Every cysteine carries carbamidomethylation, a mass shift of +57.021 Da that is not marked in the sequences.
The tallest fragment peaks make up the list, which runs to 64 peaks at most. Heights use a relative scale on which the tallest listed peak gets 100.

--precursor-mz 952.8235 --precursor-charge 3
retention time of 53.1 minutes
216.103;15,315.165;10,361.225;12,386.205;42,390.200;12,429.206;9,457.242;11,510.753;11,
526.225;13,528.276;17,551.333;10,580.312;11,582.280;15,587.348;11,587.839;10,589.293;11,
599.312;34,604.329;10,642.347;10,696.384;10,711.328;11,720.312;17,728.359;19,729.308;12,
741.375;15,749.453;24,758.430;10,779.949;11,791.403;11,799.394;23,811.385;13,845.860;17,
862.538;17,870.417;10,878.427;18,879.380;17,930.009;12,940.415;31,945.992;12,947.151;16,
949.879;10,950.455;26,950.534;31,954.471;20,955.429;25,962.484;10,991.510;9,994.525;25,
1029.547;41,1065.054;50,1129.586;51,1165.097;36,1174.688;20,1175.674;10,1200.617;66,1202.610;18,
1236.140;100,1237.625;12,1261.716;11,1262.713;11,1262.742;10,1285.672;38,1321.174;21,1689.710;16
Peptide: NTAVAAAEAAEDEELAVFLKPDEILAR, probability 0.90
Calculated mass: 2855.4553 Da; Error: -2.3 ppm; Matched intensity: 47%; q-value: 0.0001; Precursor neutral mass: 2855.449 Da
Annotation:
1029.547 → y18(2+)
1065.054 → y19(2+)
1129.586 → y20(2+)
1165.097 → y21(2+)
1200.617 → y22(2+)
1236.140 → y23(2+)
1285.672 → y24(2+)
1321.174 → y25(2+)
386.205 → b4
457.242 → b5
528.276 → b6
599.312 → b7
728.359 → b8
799.394 → b9
870.417 → b10
582.280 → b7-NH3
711.328 → b8-NH3
947.151 → prec-NH3(3+)

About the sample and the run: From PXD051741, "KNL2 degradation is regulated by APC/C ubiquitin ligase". The sample comes from Arabidopsis thaliana. The sample: extract: IgG bead affinity purification, in-gel tryptic digest. Peptides were produced with trypsin as the protease. MS/MS acquired on maXis.